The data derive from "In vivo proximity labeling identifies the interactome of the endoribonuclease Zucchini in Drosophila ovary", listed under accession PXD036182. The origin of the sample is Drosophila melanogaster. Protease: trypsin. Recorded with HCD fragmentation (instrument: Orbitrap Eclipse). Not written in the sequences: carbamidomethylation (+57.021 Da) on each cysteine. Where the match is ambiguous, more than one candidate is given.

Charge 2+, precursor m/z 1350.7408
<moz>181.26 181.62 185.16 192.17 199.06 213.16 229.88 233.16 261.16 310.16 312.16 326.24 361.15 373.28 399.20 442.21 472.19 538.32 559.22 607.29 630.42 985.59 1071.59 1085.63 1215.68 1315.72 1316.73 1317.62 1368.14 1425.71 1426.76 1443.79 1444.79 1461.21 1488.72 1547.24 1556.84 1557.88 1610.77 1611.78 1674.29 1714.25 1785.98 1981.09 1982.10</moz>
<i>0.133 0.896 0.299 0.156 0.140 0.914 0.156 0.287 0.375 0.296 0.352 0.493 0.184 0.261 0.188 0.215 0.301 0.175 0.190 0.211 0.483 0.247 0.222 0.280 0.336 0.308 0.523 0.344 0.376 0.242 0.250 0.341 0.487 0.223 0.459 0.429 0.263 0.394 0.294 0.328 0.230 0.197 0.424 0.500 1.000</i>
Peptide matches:
#1 IVIFSCPVDIIQTETK(bio)GTVLIK 40%
#2 something else 60%
Peak identities: 373.28 -> y3 | 630.42 -> y6 | 1085.63 -> y8 | 1315.72 -> y10 | 1443.79 -> y11 | 1981.09 -> y16 | 213.16 -> b2 | 326.24 -> b3 | 1426.76 -> y11-NH3 | 185.16 -> a2 | 312.16 -> int(PVD) | 472.19 -> int(CPVD) | 538.32 -> int(PVDII) | 1444.79 -> y11 M+1 | 1982.10 -> y16 M+1